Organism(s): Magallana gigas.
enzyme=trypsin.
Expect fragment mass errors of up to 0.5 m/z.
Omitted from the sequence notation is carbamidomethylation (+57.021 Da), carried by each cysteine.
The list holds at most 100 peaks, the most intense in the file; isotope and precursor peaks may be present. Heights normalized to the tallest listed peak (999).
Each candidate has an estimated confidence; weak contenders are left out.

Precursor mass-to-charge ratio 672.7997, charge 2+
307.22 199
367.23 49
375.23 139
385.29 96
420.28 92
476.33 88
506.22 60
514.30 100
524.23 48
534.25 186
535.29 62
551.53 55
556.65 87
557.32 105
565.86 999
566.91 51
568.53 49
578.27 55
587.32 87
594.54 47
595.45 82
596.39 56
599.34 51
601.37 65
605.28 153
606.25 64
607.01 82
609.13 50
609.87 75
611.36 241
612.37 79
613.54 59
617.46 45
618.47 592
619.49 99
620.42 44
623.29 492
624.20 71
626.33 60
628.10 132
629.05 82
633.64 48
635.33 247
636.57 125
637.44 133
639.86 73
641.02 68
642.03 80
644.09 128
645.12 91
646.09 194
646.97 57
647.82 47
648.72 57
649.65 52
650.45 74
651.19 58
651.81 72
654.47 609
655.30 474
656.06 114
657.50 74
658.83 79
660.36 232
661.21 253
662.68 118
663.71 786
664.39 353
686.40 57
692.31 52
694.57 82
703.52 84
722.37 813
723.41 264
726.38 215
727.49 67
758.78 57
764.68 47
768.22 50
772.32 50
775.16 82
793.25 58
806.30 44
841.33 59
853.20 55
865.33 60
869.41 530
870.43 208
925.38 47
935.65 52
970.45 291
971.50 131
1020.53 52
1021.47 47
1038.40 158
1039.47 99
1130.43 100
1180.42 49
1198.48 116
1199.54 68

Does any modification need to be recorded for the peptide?
No, there is none to report.

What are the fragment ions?
y2 +CK: 307.22
y3 +I: 420.28
y4 +N: 534.25
y5 +T: 635.33
y6 +S: 722.37
y7 +F: 869.41
y8 +T: 970.45
y9 +C: 1130.43
y9++: 565.86
b3 +VDC: 375.23
b4 +T: 476.33
b5 +F: 623.29
b8 +STN: 925.38
b9 +I: 1038.40
b10 +C: 1198.48
b5-H2O: 605.28
b6-H2O: 692.31
b7-H2O: 793.25
b9-H2O: 1020.53
b10-H2O: 1180.42
p-H2O++: 663.71
y4 isotope: 535.29
b5-H2O isotope: 606.25
b5 isotope: 624.20
y6 isotope: 723.41
y7 isotope: 870.43
y8 isotope: 971.50
b9 isotope: 1039.47
b10 isotope: 1199.54

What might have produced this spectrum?
#1 VDCTFSTNICK [near certain, 99%]

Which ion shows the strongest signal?
Peak at m/z 565.86, assigned y9++: the last 9 residues (CTFSTNICK), charge 2+.

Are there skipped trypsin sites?
No missed cleavages.